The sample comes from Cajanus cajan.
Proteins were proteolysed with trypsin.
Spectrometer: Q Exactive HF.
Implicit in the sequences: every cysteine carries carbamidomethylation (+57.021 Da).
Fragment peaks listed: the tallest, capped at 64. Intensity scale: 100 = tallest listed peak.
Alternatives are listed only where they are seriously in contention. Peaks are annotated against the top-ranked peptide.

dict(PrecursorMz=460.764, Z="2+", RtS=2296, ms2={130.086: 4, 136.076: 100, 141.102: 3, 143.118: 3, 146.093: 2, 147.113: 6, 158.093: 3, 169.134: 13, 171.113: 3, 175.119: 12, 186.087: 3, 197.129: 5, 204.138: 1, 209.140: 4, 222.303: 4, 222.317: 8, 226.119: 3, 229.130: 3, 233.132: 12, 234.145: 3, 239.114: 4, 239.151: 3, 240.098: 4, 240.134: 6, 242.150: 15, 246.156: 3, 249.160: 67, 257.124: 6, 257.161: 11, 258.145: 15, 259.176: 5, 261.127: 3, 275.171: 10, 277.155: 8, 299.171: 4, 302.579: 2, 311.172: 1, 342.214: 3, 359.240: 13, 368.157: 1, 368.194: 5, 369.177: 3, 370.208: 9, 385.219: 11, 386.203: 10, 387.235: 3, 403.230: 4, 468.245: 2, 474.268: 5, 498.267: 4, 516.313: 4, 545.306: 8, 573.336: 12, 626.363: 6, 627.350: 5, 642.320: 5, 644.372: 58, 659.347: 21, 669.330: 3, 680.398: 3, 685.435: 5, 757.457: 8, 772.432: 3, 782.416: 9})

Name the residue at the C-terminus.
Lysine (K).

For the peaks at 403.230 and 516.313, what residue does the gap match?
Taking the difference yields 113.083, in agreement with leucine or isoleucine (L/I), residue mass 113.084.

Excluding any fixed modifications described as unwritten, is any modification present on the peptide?
No.

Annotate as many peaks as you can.
  147.113 y1 +K
  275.171 y2 +Q
  403.230 y3 +Q
  516.313 y4 +L
  573.336 y5 +G
  644.372 y6 +A
  757.457 y7 +I
  277.155 b2 +YI
  130.086 y1-NH3
  257.161 y2-H2O
  258.145 y2-NH3
  385.219 y3-H2O
  386.203 y3-NH3
  627.350 y6-NH3
  249.160 a2
  143.118 internal-GL-CO
  171.113 internal-GL
  229.130 internal-QQ-CO
  242.150 internal-LQ
  257.124 internal-QQ
  299.171 internal-GLQ
  370.208 internal-LQQ
  136.076 Imm-Y

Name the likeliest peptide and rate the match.
YIAGLQQK (prob. 0.99)

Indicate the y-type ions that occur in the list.
y1, y2, y3, y4, y5, y6 and y7.

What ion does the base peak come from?
m/z 136.076, ion Imm-Y, the immonium ion of tyrosine.